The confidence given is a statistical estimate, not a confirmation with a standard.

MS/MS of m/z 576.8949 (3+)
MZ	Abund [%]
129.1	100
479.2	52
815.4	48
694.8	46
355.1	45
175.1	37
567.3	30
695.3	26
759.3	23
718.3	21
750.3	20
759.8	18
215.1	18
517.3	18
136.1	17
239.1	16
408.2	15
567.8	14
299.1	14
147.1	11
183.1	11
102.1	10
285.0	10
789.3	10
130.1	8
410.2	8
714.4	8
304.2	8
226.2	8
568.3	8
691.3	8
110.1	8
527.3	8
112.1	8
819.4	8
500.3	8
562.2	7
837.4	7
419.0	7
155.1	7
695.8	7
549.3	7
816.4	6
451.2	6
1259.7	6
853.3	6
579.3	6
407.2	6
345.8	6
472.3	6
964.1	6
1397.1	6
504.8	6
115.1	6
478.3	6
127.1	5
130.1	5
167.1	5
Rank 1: no confident match
Measured neutral mass: 1727.663 Da

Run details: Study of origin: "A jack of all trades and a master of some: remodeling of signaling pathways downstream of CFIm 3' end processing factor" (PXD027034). The sample under study is from Homo sapiens. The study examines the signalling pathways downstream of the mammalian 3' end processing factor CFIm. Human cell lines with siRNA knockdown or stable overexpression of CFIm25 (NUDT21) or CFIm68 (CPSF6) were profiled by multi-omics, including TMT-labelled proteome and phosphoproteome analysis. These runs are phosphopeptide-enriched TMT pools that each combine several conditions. Sample conditions: material: cultured cells (cell line). The experiment used Q Exactive HF as its mass spectrometer. Fragment masses are of low resolution, good to about 0.5 m/z.